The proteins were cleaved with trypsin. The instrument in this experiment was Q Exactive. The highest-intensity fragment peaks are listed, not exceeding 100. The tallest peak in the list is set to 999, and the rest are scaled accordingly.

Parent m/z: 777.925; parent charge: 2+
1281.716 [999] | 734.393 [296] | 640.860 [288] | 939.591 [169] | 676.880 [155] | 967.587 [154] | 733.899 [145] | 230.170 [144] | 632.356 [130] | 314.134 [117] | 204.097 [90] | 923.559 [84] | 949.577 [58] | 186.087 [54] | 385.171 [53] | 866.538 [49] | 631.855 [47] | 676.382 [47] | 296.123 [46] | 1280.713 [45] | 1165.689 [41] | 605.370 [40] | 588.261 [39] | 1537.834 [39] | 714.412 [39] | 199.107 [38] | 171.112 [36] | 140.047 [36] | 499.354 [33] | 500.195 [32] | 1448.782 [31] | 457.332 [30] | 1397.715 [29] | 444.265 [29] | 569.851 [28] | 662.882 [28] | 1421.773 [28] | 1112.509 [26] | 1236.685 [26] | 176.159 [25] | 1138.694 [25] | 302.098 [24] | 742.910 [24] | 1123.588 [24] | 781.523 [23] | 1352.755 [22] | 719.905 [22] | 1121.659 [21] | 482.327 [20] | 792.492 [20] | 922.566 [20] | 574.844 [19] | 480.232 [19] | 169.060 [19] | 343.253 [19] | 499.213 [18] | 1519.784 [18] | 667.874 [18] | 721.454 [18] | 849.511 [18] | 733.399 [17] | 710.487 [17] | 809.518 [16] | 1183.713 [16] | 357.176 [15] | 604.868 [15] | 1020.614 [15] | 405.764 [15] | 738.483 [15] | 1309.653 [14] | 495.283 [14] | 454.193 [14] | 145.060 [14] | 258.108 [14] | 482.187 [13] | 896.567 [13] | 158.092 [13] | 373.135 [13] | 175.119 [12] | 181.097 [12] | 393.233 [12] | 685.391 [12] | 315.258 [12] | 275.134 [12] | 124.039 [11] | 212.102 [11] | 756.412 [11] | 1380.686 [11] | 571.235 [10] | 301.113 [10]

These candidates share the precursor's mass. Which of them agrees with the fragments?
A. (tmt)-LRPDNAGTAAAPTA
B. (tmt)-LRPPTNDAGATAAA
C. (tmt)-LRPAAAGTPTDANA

Option C: (tmt)-LRPAAAGTPTDANA.

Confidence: 99%
Identified fragments:
| m/z | ion |
|---|---|
| 640.86 | b11++ |
| 939.59 | a8 |
| 967.59 | b8 |
| 230.17 | tag ion |
| 314.13 | PTD internal |
| 204.10 | y2 |
| 949.58 | b8-H2O |
| 186.09 | y2-H2O |
| 385.17 | PTDA internal |
| 866.54 | b7 |
| 631.86 | b11-H2O++ |
| 676.38 | b12++ |
| 296.12 | PTD-H2O internal |
| 1280.71 | b11 |
| 1165.69 | b10 |
| 588.26 | y6 |
| 499.35 | b2 |
| 781.52 | a6 |
| 482.33 | b2-NH3 |
| 792.49 | b6-NH3 |
| 343.25 | b1 |
| 499.21 | PTDAN internal |
| 721.45 | b5-NH3 |
| 849.51 | b7-NH3 |
| 733.40 | b13++ |
| 710.49 | a5 |
| 809.52 | b6 |
| 357.18 | GTPT internal |
| 738.48 | b5 |
| 258.11 | y3-NH3 |
| 373.14 | y4-NH3 |
| 315.26 | a1 |
| 275.13 | y3 |
| 571.24 | y6-NH3 |
| 301.11 | DAN internal |